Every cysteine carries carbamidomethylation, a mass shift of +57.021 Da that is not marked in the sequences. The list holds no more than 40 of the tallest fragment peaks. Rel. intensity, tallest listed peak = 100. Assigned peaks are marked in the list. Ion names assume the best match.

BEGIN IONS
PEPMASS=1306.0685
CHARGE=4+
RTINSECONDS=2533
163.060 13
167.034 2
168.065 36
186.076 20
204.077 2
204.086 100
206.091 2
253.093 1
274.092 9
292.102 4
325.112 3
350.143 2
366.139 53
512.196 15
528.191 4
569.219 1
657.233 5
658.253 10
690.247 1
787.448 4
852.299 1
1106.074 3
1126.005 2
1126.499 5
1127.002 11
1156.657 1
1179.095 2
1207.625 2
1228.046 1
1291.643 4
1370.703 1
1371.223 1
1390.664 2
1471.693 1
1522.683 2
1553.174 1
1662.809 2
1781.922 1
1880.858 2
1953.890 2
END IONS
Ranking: unassigned

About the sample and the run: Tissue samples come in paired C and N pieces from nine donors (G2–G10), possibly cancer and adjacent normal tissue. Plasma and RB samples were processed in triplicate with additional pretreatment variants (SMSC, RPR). Proteins were digested with trypsin. Fragmentation was carried out by HCD.